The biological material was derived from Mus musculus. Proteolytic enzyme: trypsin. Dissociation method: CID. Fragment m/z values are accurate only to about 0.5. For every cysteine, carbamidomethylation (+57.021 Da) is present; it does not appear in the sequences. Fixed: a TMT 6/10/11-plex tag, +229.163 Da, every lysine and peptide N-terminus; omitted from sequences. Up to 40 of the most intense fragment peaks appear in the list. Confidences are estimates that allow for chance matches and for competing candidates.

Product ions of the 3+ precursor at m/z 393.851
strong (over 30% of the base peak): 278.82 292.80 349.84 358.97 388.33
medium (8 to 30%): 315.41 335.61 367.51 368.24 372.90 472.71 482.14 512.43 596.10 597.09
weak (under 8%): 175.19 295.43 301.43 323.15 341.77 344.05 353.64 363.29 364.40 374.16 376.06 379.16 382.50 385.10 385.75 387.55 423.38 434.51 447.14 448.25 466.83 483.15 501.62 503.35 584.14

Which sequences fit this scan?
CGHNFCR
Match probability: 0.90
Other contenders: none

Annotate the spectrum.
y1 175.19
b3^2 292.80
b4^2 349.84
y5^2 367.51
b2 447.14
y3 482.14
y3+i 483.15
b3 584.14
y4 596.10
y4+i 597.09

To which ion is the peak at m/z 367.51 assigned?
m/z 367.51 is y5^2: the last 5 residues (HNFCR), charge 2+.

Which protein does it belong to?
E3 ubiquitin-protein ligase TRIM35 (Trim35, Q8C006), residues 36 to 42; it is shared, with other genes numbering 6.